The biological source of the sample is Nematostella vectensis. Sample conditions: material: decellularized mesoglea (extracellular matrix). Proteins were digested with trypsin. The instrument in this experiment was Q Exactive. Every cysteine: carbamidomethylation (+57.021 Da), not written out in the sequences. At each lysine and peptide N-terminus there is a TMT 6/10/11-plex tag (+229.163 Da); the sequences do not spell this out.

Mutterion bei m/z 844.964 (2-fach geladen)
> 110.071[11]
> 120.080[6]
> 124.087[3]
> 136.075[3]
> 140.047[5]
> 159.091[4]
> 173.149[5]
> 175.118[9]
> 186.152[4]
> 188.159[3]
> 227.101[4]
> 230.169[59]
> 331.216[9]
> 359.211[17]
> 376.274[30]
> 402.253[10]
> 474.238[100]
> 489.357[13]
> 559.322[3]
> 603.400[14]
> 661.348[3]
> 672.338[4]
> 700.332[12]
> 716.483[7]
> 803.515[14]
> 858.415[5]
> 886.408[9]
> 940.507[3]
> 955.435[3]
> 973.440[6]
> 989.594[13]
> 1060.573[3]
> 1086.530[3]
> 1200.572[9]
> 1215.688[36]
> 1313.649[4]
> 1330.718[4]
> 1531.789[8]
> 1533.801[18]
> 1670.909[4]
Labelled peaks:
376.27: y1
489.36: y2
603.40: y3
716.48: y4
803.52: y5
989.59: y6
1215.69: y8
1330.72: y9
359.21: b1
474.24: b2
700.33: b4
886.41: b5
973.44: b6
1086.53: b7
1200.57: b8
1313.65: b9
955.44: b6-H2O
331.22: a1
672.34: a4
858.42: a5
227.10: int PE
159.09: imm. W
230.17: tag ion
Peptide call: EDPEWSLNIK
Match confidence: firm
Close rivals: nothing close
PTMs: only the fixed ones; Monoisotopic mass: 1687.9187 Da; Share of listed intensity explained: 79%; Organism: Nematostella vectensis; Residues whose order the peaks leave open: P3-E4